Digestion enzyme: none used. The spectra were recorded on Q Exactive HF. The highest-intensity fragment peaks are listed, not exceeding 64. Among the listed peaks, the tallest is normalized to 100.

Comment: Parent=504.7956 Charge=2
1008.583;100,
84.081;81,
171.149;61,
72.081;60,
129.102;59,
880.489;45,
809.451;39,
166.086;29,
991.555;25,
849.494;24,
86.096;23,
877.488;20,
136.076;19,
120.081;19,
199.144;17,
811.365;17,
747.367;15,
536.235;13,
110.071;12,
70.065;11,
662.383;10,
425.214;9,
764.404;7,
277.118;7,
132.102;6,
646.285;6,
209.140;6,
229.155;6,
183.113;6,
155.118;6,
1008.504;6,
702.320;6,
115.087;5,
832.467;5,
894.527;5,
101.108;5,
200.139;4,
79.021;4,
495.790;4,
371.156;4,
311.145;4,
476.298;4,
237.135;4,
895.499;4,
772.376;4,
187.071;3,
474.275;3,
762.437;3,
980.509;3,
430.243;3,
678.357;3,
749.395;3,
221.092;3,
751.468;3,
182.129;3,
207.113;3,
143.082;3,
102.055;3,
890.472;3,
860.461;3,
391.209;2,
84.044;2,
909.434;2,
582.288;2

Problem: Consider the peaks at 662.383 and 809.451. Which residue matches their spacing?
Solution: The gap comes to 147.068. The residue that fits is phenylalanine (F), residue mass 147.068.

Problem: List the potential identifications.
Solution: {"KAFSRSSIL": 0.98}

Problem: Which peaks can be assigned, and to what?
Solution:
132.102,y1
662.383,y6
809.451,y7
880.489,y8
200.139,b2
764.404,b7
877.488,b8
182.129,b2-H2O
183.113,b2-NH3
860.461,b8-NH3
430.243,b8-H2O++
101.108,a1
849.494,a8
495.790,prec-H2O++
1008.583,prec
391.209,int(FSR)
84.081,immonium K-NH3
86.096,immonium L/I
120.081,immonium F